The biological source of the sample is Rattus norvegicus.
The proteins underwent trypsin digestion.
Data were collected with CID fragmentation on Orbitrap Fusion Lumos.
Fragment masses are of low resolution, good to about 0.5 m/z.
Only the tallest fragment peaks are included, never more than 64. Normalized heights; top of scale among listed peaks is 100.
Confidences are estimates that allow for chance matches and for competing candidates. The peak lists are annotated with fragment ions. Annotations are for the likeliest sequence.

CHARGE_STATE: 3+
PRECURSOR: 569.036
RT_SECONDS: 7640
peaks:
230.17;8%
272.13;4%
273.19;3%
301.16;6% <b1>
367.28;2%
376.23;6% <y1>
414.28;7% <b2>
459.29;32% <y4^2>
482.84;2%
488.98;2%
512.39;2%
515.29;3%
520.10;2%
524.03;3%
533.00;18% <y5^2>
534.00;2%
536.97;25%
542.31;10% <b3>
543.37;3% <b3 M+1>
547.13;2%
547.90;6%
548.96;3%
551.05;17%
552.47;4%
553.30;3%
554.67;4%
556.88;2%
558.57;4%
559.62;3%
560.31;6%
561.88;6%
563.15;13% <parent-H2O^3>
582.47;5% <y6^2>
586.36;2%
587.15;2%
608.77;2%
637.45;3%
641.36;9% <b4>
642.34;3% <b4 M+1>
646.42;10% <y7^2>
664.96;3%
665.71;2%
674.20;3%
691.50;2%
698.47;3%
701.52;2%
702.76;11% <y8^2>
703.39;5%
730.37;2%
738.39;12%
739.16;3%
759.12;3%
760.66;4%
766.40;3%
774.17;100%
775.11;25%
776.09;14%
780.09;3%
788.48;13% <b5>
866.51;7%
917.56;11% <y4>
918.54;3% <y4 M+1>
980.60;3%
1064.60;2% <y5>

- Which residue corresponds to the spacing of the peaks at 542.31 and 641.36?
  The step is 99.05; valine (V) has residue mass 99.07 and matches it.

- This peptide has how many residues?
  9 residues long.

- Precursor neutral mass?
  M = (m/z − 1.00728) × 3 = 1704.086 Da.

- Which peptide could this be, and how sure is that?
  (tmt)-ALQVFPSK(tmt)K(tmt)
Chance of being right: 0.99

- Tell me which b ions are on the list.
  b1, b2, b3, b4 and b5.